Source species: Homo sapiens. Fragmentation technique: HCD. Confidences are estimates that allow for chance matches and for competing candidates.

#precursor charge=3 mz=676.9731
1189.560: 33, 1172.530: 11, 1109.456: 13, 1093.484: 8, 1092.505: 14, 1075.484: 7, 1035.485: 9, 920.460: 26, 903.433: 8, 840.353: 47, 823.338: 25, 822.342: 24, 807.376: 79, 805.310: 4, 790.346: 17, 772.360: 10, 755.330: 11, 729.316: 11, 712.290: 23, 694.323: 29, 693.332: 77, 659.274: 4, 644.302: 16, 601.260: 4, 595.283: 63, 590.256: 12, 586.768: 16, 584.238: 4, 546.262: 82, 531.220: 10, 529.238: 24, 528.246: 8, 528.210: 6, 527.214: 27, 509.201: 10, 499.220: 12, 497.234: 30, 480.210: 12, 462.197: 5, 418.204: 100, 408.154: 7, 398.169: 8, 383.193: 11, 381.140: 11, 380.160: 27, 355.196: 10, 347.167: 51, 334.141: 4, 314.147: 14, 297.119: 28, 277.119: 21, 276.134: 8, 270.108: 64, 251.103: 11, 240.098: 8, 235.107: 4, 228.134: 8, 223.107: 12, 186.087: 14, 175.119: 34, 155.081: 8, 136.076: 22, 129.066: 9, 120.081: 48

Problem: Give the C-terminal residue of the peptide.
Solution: Arginine, written R.

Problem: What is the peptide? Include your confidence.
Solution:
* YSFEGQQPGDLNFQAGDR 0.99

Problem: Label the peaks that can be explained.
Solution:
120.081 F immonium
129.066 int(AG)
136.076 Y immonium
155.081 int(PG)
175.119 y1
186.087 int(GQ)
223.107 a2
228.134 int(LN)
235.107 int(SF)
251.103 b2
270.108 int(PGD)
276.134 int(FQ)
277.119 int(FE)
314.147 int(GQQ)
334.141 int(FEG)
347.167 y3
380.160 b3-H2O
383.193 int(PGDL)
398.169 b3
418.204 y4
462.197 int(FEGQ)
497.234 int(PGDLN)
499.220 a4
509.201 b4-H2O
527.214 b4
529.238 y5-NH3
546.262 y5
584.238 b5
586.768 y11-NH3(2+)
595.283 y11(2+)
644.302 int(PGDLNF)
693.332 y6
712.290 b6
790.346 y7-NH3
807.376 y7
822.342 b7-H2O
823.338 b7-H2O+i
840.353 b7
903.433 y8-NH3
920.460 y8
1035.485 y9
1075.484 y10-NH3
1092.505 y10
1109.456 b10
1172.530 y11-NH3
1189.560 y11

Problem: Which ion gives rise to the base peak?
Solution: The peak at m/z 418.204 belongs to y4, i.e. the last 4 residues (AGDR), charge 1+.

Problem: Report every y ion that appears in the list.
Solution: y1, y3, y4, y5, y6, y7, y8, y9, y10 and y11.